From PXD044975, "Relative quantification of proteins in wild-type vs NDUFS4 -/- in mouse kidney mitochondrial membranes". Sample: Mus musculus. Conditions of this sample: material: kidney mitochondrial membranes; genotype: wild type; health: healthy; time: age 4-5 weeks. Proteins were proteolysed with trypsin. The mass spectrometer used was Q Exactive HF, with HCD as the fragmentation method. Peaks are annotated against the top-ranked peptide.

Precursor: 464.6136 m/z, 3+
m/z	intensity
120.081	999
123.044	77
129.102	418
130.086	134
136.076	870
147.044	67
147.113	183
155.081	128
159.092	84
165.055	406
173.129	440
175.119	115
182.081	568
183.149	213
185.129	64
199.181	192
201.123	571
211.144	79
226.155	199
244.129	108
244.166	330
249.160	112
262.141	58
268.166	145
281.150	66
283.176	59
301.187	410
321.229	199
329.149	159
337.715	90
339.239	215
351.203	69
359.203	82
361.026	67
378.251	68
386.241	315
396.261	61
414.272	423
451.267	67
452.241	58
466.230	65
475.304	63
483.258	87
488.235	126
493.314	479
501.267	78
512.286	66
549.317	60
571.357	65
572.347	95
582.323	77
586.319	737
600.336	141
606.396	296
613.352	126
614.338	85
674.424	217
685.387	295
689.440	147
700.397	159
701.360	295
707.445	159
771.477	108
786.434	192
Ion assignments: 147.113 is y1, 244.166 is y2, 301.187 is y3, 414.272 is y4, 586.319 is y6, 685.387 is y7, 786.434 is y8, 226.155 is b2, 339.239 is b3, 493.314 is b5, 606.396 is b6, 707.445 is b7, 129.102 is y1-H2O, 130.086 is y1-NH3, 283.176 is y3-H2O, 396.261 is y4-H2O, 321.229 is b3-H2O, 475.304 is b5-H2O, 689.440 is b7-H2O, 268.166 is int. LPG
Call: KPLPGITVGDIGPK
Estimated probability: 99%
Next best: none
Precursor error: +0.4 ppm | Bond coverage: 10 of 13 | Precursor neutral mass: 1390.819 Da | Peptide ends: one end was not made by the enzyme | Order taken from the database: K1-P2, P4-G5, G9-D10